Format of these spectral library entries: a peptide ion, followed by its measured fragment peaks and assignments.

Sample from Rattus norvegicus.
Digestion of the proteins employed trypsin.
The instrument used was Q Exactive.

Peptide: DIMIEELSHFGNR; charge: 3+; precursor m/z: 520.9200
120.080 [0.08] <immonium F>
129.102 [0.04]
136.075 [0.05]
141.101 [0.05]
156.101 [0.08]
172.115 [0.11]
175.118 [0.07] <y1>
183.112 [0.05]
201.122 [1.00] <a2>
214.118 [0.03]
215.139 [0.08] <internal IE-CO>
217.137 [0.38] <internal IM-CO>
229.119 [0.22] <b2>
231.096 [0.03] <internal EE-CO>
243.132 [0.08] <internal IE>
245.133 [0.09] <internal IM>
259.090 [0.07] <internal EE>
315.657 [0.03] <y5^2+>
346.182 [0.11] <y3>
360.157 [0.03] <b3>
372.174 [0.08] <internal IEE>
374.177 [0.04]
493.252 [0.18] <y4>
503.217 [0.03] <internal MIEE>
535.754 [0.04] <y9-H2O^2+>
544.761 [0.06] <y9^2+>
601.298 [0.03] <y10^2+>
630.311 [0.14] <y5>
717.334 [0.25] <y6>
830.430 [0.11] <y7>
959.470 [0.12] <y8>
960.459 [0.06]
1088.500 [0.18] <y9>
1089.530 [0.08]
1090.515 [0.03]
P(correct): 0.99

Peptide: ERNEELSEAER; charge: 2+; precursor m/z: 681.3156
129.102 [0.31]
130.086 [0.07]
147.111 [0.16]
158.090 [0.14] <y1-NH3>
175.119 [1.00] <y1>
226.115 [0.07]
269.123 [0.41] <b2-NH3>
272.173 [0.35]
274.184 [0.13]
286.149 [0.19] <b2>
287.129 [0.13]
375.199 [0.43] <y3>
422.165 [0.15]
529.228 [0.10] <b4>
591.274 [0.34] <y5>
616.802 [0.26] <y10^2+>
631.364 [0.18]
658.278 [0.18] <b5>
672.313 [0.28] <precursor-H2O^2+>
672.813 [0.37] <precursor-NH3^2+>
704.366 [0.27] <y6>
771.351 [0.07] <b6>
833.402 [0.29] <y7>
858.386 [0.10] <b7>
962.442 [0.19] <y8>
987.429 [0.40] <b8>
1058.478 [0.16] <b9>
1059.459 [0.07] <y9-NH3>
1076.490 [0.33] <y9>
1159.498 [0.16]
1187.495 [0.29] <b10>
P(correct): 0.99

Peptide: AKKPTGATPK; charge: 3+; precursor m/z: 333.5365
122.081 [0.24]
129.102 [1.00] <y1-H2O>
130.086 [0.15] <y1-NH3>
136.075 [0.06]
147.113 [0.19] <y1>
167.105 [0.09]
175.118 [0.12]
176.988 [0.56]
197.129 [0.13]
200.138 [0.08] <b2>
212.075 [0.17]
224.138 [0.06]
226.154 [0.16] <y2-H2O>
244.164 [0.41] <y2>
246.155 [0.12]
253.092 [0.08]
254.993 [0.04]
257.198 [0.06]
268.140 [0.07]
286.185 [0.06]
318.944 [0.05]
327.168 [0.08] <internal PTGA>
345.212 [0.09] <y3>
362.181 [0.13]
374.253 [0.14]
410.206 [0.09]
473.275 [0.14] <y5>
477.213 [0.09]
485.286 [0.04]
490.222 [0.11]
503.298 [0.07]
556.307 [0.11] <y6-H2O>
574.320 [0.07] <y6>
618.323 [0.21]
619.318 [0.08]
653.370 [0.06] <y7-H2O>
671.366 [0.22] <y7>
684.411 [0.04]
P(correct): 0.99

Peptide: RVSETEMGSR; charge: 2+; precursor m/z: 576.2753
127.087 [0.25]
129.103 [0.69]
147.113 [0.17]
155.081 [0.21]
157.109 [0.24] <y1-H2O>
158.092 [0.44] <y1-NH3>
169.133 [0.21]
175.118 [0.89] <y1>
189.086 [0.14] <internal SE-CO>
201.122 [0.15]
211.154 [0.47]
217.080 [0.18] <internal SE>
245.123 [0.22] <y2-NH3>
299.169 [0.16]
302.147 [0.27] <y3-NH3>
433.181 [0.14] <y4-NH3>
450.211 [0.65] <y4>
451.208 [0.12]
472.248 [0.21] <b4>
567.273 [0.21] <precursor-H2O^2+>
567.758 [1.00] <precursor-NH3^2+>
641.375 [0.34]
674.347 [0.25] <a6>
680.302 [0.31] <y6>
685.315 [0.17] <b6-NH3>
702.339 [0.94] <b6>
821.314 [0.22]
890.393 [0.17] <b8>
896.373 [0.53] <y8>
949.432 [0.14] <a9>
977.434 [0.24] <b9>
978.419 [0.18] <y9-NH3>
995.450 [0.52] <y9>
996.431 [0.25]
1092.510 [0.25]
P(correct): 0.99

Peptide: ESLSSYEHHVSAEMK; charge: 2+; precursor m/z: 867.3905
120.080 [0.12]
129.103 [1.00] <y1-H2O>
130.087 [0.42] <y1-NH3>
136.075 [0.28] <immonium Y>
147.113 [0.85] <y1>
175.118 [0.50]
199.071 [0.38] <b2-H2O>
215.139 [0.35]
217.080 [0.36] <b2>
229.156 [0.31]
237.135 [0.23] <internal HV>
275.127 [0.57] <internal HH>
275.170 [0.33]
278.152 [0.79] <y2>
312.153 [0.39] <b3-H2O>
328.153 [0.31]
479.259 [0.55]
565.269 [0.61] <y5>
664.330 [0.34] <y6>
756.412 [0.34]
757.400 [0.32]
769.447 [0.20]
801.383 [0.40] <y7>
858.389 [0.29] <precursor-H2O^2+>
892.489 [0.27]
938.463 [0.54] <y8>
1067.490 [0.21] <y9>
1070.475 [0.26] <b9>
1123.540 [0.27]
1230.557 [0.22] <y10>
1254.657 [0.22]
1278.606 [0.28]
1317.602 [0.29] <y11>
1404.633 [0.30] <y12>
1457.839 [0.29]
P(correct): 0.99

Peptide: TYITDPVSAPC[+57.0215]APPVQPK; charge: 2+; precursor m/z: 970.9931
129.103 [0.14] <y1-H2O>
136.075 [0.18] <immonium Y>
147.113 [0.12] <y1>
169.134 [0.24] <internal PV-CO>
175.118 [0.12]
197.130 [0.20] <internal PV>
215.140 [0.12] <internal IT>
237.125 [0.86] <a2>
244.165 [0.25] <y2>
265.117 [1.00] <b2>
312.154 [0.17] <internal DPV>
329.125 [0.08] <internal APC[+57.0215]>
330.165 [0.11] <internal ITD>
355.195 [0.19] <y3-NH3>
372.222 [0.08] <y3>
378.200 [0.22] <b3>
422.242 [0.31] <internal PPVQ>
461.239 [0.09] <b4-H2O>
576.273 [0.09] <b5-H2O>
622.299 [0.08] <internal PC[+57.0215]APPV>
665.403 [0.95] <y6>
736.429 [0.09] <y7>
750.369 [0.21]
944.540 [0.49]
945.529 [0.30]
993.515 [0.78] <y9>
1064.560 [0.17] <y10>
1151.599 [0.26] <y11>
1347.691 [0.43] <y13>
1348.716 [0.40]
1462.762 [0.10] <y14>
1563.761 [0.11] <y15>
P(correct): 0.99